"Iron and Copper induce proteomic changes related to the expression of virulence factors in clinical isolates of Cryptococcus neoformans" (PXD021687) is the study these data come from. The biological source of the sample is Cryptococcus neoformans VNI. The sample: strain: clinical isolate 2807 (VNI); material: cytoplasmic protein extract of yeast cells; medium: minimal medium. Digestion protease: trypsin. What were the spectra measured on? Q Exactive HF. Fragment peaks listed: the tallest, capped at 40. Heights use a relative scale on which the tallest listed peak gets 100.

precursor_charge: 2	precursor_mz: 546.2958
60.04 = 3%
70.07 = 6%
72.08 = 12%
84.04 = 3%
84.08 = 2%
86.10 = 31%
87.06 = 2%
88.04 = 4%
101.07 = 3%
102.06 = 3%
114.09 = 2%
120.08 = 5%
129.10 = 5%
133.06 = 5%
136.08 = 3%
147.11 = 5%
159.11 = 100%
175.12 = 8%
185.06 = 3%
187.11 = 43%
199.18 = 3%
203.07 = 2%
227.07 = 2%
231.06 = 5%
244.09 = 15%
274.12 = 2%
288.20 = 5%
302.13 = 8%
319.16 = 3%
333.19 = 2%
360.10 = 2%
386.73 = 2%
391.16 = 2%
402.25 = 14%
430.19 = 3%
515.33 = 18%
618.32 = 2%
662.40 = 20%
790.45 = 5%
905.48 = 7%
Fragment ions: 175.12: y1, 288.20: y2, 402.25: y3, 515.33: y4, 662.40: y5, 790.45: y6, 905.48: y7, 187.11: b2, 302.13: b3, 430.19: b4, 60.04: a1, 159.11: a2, 244.09: internal DQ, 391.16: internal DQF, 72.08: Imm-V, 84.04: Imm-Q-NH3, 86.10: Imm-L/I, 87.06: Imm-N, 88.04: Imm-D, 101.07: Imm-Q, 120.08: Imm-F
Top candidate: SVDQFLNIR
Match confidence: high
PTMs: none
Chemical formula: C48H78N14O15
Theoretical neutral mass: 1090.5771 Da
Share of listed intensity explained: 84%
Cleavages seen: 7 of 8
Protein: LSM complex subunit LSm2 (CNAG_01666, J9W1B7)
Residues: 31-39
Taxon: Cryptococcus neoformans
Observed mass: 1090.577 Da